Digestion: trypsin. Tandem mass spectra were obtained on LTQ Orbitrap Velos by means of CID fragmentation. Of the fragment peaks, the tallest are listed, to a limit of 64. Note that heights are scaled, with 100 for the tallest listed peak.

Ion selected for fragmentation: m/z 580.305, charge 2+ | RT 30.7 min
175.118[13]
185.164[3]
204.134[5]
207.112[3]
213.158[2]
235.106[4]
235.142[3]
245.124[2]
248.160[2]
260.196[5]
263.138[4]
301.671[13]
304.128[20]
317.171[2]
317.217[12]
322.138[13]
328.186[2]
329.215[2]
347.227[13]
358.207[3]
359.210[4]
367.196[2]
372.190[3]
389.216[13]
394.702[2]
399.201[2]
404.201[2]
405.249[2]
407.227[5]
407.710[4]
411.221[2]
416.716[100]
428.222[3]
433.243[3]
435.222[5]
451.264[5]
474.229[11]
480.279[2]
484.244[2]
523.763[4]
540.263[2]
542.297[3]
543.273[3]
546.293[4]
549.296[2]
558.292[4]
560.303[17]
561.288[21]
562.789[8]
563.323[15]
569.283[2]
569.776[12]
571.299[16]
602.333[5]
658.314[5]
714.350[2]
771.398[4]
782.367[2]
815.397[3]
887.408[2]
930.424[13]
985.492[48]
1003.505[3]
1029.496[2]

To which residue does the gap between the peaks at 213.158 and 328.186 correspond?
Between the peaks lies a gap of 115.028, matching aspartate (D), for which the residue mass is 115.027.

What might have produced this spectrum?
IVDTEGRVDR
Est. probability: 0.99
Close rivals: none

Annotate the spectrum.
175.118 = y1 | 185.164 = a2 | 213.158 = b2 | 301.671 = y5(2+) | 328.186 = b3 | 372.190 = y3-NH3 | 389.216 = y3 | 407.710 = y7-H2O(2+) | 411.221 = b4-H2O | 416.716 = y7(2+) | 428.222 = internal GRVD | 474.229 = y8(2+) | 484.244 = b9-H2O(2+) | 523.763 = y9(2+) | 540.263 = b5-H2O | 571.299 = precursor-H2O(2+) | 602.333 = y5 | 714.350 = y6-NH3 | 771.398 = b7 | 815.397 = y7-NH3 | 930.424 = y8-NH3 | 985.492 = b9 | 1029.496 = y9-NH3